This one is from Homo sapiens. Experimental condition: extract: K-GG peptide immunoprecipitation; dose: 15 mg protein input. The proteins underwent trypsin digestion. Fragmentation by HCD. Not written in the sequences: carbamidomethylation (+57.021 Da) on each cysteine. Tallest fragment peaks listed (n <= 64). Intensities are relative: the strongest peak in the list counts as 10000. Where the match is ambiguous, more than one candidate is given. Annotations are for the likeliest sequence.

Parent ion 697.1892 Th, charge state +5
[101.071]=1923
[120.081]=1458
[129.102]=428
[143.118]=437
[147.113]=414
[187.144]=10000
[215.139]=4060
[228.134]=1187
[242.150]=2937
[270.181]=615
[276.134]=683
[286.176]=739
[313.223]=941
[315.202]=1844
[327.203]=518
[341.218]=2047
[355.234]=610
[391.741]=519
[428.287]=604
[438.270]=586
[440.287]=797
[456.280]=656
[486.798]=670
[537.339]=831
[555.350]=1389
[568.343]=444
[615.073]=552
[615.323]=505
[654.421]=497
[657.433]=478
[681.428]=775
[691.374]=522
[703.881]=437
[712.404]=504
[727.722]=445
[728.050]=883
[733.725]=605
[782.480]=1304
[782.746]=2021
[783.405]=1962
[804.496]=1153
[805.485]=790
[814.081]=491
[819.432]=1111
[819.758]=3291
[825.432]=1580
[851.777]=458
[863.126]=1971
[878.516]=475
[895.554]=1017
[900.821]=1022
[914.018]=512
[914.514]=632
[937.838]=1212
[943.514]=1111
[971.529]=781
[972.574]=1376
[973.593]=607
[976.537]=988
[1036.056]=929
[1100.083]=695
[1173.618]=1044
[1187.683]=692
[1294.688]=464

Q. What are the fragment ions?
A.
imm Q 101.07
imm F 120.08
y1-H2O 129.10
y1 147.11
a2 187.14
b2 215.14
internal VQ 228.13
internal QL 242.15
y5-NH3(2+) 270.18
internal QF 276.13
b3 286.18
y3 315.20
internal VVQ 327.20
internal VQL 341.22
internal QLL 355.23
y4 428.29
y8(2+) 438.27
internal LVVQ 440.29
b5 456.28
y9(2+) 486.80
b6-H2O 537.34
b6 555.35
b7 654.42
y6 657.43
y13(2+) 712.40
y20(3+) 733.73
b8 782.48
y21(3+) 782.75
y7 804.50
y22(3+) 825.43
y23(3+) 863.13
b9 895.55
y24(3+) 900.82
y17(2+) 914.02
y17(2+) M+1 914.51
y25(3+) 943.51
y18(2+) 971.53
y26(3+) 976.54
y19(2+) 1036.06
y20(2+) 1100.08
y21(2+) 1173.62
y11 1187.68

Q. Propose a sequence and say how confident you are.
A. TLAGLVVQLLQFQEDAFGKHVTNPAFTKLPAK
Match probability: 0.99
Lower-ranked matches: none close

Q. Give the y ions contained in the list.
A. y1, y3, y4, y6, y7, y8, y9, y11, y13, y17, y18, y19, y20, y21, y22, y23, y24, y25 and y26.

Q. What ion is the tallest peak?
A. The annotation at m/z 187.144 is a2, which stands for the first 2 residues (TL), charge 1+, minus CO.

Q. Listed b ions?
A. b2, b3, b5, b6, b7, b8 and b9.

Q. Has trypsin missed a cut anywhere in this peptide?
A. Yes: after K19 and K28 (2 in all).